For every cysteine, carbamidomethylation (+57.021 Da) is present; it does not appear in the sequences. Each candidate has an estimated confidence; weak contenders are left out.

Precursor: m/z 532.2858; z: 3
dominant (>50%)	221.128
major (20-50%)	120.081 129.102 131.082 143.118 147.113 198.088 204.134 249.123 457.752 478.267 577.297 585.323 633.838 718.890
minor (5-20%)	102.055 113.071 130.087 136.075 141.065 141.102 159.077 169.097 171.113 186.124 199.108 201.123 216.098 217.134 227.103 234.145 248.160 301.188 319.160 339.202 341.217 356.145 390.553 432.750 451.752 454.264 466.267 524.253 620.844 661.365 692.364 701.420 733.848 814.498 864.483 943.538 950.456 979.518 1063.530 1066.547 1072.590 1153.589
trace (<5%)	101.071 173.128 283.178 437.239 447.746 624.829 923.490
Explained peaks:
204.13 → y2
577.30 → y10^2
633.84 → y11^2
129.10 → y1-H2O
198.09 → b3-H2O
131.08 → a2
147.11 → y1
718.89 → y13^2
432.75 → y7^2
701.42 → y6
130.09 → y1-NH3
159.08 → b2
1153.59 → y10
141.07 → b2-H2O
136.08 → Y immonium
864.48 → y7
979.52 → y8
186.12 → y2-H2O
319.16 → y3
1066.55 → y9
216.10 → b3
624.83 → y11-H2O^2
Leading candidate: GTGLLSSDYRIIN[Deamidated]GK
Probability correct: 99%
Other candidates: none
Modified residues: deamidation on N13
Formula: C69H115N19O24
Calculated mass: 1593.8362 Da
Mass error: -0.4 ppm
Explained intensity: 40%
From protein: Zinc finger CCCH-type antiviral protein 1 (ZC3HAV1, Q7Z2W4)
Position in protein: 402-416
Organism: Homo sapiens
Precursor neutral mass: 1593.836 Da

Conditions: Organism(s): Homo sapiens. The sample: method: Q Exactive, LC-MS/MS. Protein digestion was performed with trypsin. The experiment used HCD for fragmentation.